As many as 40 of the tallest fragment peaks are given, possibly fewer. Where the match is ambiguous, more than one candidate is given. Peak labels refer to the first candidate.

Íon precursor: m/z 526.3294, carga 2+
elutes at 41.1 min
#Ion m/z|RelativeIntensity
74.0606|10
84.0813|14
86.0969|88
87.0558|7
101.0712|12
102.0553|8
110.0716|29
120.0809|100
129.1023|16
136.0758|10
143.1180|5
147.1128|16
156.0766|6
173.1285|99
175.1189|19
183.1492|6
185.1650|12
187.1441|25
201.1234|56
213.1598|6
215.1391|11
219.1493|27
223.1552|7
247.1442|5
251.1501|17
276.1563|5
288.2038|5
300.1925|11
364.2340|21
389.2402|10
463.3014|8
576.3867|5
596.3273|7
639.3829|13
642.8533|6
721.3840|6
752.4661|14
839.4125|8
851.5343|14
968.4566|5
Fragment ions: 173.13 a2 | 86.10 imm L/I | 201.12 b2 | 110.07 imm H | 364.23 LLH internal | 251.15 LH internal | 129.10 y1-H2O | 147.11 y1 | 752.47 y6 | 851.53 y7 | 84.08 imm K-NH3 | 639.38 y5 | 185.17 LV-CO internal | 300.19 b3 | 389.24 y3 | 102.06 imm E | 463.30 VLLH internal | 223.16 LH-CO internal | 213.16 LV internal | 276.16 y2
Sequence: SLVLLHLEK (prob. 99%)
Modified residues: none; Mass error: +0.5 ppm; Bonds covered: 6 of 8; From protein: Podocan (PODN, A0A8C0MCL0); Location: 362-370; Measured neutral mass: 1050.644 Da

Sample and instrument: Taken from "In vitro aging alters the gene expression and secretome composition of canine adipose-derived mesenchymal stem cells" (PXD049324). Sample organism: Canis lupus familiaris. Experimental condition: strain: adipose-derived mesenchymal stem cells; material: secretome (conditioned culture medium); health: healthy donor; medium: serum-free DMEM low glucose, 48 h; extract: TCA/deoxycholate protein precipitation, trypsin digest. The sample was digested using trypsin. MS/MS acquired on Q Exactive Plus.